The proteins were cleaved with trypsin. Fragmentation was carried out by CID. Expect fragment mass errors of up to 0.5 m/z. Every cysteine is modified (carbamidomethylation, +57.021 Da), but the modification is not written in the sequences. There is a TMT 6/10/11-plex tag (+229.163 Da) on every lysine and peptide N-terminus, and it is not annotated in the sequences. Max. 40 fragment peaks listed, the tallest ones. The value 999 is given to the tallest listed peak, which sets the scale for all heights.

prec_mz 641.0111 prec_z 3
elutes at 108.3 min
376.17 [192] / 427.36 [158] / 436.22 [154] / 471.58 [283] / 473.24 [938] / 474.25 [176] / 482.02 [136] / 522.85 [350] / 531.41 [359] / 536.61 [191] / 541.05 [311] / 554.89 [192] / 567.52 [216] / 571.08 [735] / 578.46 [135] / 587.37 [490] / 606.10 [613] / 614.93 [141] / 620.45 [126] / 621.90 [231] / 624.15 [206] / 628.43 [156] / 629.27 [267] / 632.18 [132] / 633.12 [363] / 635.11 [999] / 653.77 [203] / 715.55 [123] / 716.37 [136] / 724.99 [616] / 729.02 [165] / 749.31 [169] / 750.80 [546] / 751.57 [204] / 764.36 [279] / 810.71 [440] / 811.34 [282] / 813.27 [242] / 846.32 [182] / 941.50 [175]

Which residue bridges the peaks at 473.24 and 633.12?
Observed 159.88, residue mass 160.03, matched to cysteine (C) with carbamidomethylation.

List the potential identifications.
LEDIIQMTDCPK
Confidence: 99%
Lower-ranked matches: none

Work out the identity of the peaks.
635.11,precursor-H2O+++
473.24,y2+
724.99,b10++
587.37,b8++ or b3+
633.12,y3+
471.58,b6++
764.36,b11-H2O++
813.27,b5+
554.89,y7++
376.17,y1+
536.61,b7++
474.25,y2+ iso1
941.50,b6+
578.46,b8-H2O++

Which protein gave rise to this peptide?
Ras-specific guanine nucleotide-releasing factor 2 (Rasgrf2, P70392), residues 935 to 946.

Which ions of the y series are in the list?
y1, y2, y3 and y7.

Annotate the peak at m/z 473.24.
m/z: 473.24 | Ion: y2+ | Description: the last 2 residues (PK), charge 1+